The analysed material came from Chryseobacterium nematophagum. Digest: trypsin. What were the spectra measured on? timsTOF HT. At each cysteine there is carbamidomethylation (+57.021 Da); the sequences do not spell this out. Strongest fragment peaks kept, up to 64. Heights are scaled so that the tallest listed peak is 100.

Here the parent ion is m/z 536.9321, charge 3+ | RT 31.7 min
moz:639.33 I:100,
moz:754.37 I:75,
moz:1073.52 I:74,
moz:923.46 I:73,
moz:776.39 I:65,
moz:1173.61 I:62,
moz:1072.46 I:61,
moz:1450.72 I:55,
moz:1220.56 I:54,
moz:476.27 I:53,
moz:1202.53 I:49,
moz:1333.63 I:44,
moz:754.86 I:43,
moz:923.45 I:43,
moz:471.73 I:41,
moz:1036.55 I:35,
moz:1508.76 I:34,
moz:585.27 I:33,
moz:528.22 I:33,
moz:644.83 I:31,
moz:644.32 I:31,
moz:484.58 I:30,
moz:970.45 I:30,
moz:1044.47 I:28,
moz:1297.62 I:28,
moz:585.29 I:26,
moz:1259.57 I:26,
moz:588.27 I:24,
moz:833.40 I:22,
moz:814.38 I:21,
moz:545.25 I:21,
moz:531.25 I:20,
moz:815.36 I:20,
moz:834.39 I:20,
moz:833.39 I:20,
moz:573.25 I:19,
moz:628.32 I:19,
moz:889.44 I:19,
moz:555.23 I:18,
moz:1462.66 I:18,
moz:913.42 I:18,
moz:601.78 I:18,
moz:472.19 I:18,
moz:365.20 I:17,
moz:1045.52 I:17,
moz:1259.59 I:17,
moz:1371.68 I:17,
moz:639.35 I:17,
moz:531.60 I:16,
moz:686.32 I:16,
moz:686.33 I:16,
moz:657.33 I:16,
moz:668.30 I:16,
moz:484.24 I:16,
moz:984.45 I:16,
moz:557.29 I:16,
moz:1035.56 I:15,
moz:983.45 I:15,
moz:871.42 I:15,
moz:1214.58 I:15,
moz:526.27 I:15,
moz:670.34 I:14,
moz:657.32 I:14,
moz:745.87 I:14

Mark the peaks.
476.27 → y(4)
639.33 → y(5)
776.39 → y(6)
923.46 → y(7)
1036.55 → y(8)
1173.61 → y(9)
644.32 → y(10)++
1450.72 → y(11)
484.24 → y(11)+++
754.37 → y(12)++
573.25 → b(5)
686.33 → b(6)
833.39 → b(7)
970.45 → b(8)
1220.56 → b(10)
1333.63 → b(11)
1462.66 → b(12)
745.87 → y(12)-NH3++
555.23 → b(5)-H2O
1202.53 → b(10)-H2O
601.78 → b(10)-H2O++
545.25 → a(5)
531.25 → p-NH3+++
365.20 → int(NHL)
472.19 → int(GYNH)
834.39 → b(7) isotope

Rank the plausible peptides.
1. TGYNHLFHYSLEK, secure, 99%